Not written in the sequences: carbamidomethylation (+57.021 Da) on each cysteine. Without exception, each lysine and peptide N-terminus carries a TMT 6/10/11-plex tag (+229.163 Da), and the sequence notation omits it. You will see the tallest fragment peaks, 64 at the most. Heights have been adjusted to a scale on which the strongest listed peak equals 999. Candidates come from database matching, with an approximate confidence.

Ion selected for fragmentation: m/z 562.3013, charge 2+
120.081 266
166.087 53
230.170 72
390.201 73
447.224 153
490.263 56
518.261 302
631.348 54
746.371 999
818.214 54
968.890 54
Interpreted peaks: y1 (166.087); b1 (390.201); b2 (447.224); b3 (518.261); b4 (631.348); b5 (746.371); a3 (490.263); imm. F (120.081); tag ion (230.170)
Interpretation: CGALDIVF
Probability: 0.99
PTMs: only the fixed ones | Theoretical neutral mass: 1122.5946 Da | Share of listed intensity explained: 95% | Cleavages seen: 6 of 7 | Taxon: Danio rerio | Precursor neutral mass: 1122.588 Da | Cleavage: one end was not made by the enzyme | Residues whose order the peaks leave open: I6-V7

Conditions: Source species: Danio rerio. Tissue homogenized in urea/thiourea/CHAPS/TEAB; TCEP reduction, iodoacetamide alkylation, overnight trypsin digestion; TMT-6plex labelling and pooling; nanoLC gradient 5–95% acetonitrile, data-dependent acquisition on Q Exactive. Sample conditions: material: liver; time: 21 days exposure. The protease here was trypsin. Measured on Q Exactive.